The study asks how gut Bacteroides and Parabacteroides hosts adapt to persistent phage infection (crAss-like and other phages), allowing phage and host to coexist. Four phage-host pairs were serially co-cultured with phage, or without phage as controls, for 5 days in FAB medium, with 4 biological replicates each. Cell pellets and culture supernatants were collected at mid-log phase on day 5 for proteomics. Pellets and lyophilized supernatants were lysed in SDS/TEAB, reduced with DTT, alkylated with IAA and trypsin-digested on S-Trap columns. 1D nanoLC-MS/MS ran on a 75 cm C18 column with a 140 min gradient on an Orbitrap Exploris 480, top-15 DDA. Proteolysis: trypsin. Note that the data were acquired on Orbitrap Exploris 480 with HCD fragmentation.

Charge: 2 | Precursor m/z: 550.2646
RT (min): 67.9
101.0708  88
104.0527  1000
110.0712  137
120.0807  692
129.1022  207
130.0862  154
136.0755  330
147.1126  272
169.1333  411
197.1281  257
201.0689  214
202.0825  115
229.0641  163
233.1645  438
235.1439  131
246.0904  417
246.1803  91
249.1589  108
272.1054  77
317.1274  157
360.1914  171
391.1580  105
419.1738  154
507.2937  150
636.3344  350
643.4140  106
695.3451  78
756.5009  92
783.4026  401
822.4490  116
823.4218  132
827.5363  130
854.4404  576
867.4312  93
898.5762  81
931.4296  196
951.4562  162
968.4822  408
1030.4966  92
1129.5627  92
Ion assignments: 147.1126 (y1 +K), 246.1803 (y2 +V), 507.2937 (y4 +NF), 636.3344 (y5 +E), 783.4026 (y6 +F), 854.4404 (y7 +A), 968.4822 (y8 +N), 246.0904 (b2 +MN), 317.1274 (b3 +A), 129.1022 (y1-H2O), 130.0862 (y1-NH3), 951.4562 (y8-NH3), 229.0641 (b2-NH3), 391.1580 (FEN internal), 104.0527 (imm(M)), 120.0807 (imm(F))
Interpretation: MNAFENFVK (confident)
Mods: none; Theoretical neutral mass: 1098.5168 Da; Precursor error: -2.0 ppm; Backbone bonds with an ion: 7 of 8; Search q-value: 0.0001; Residues whose order the peaks leave open: N6-F7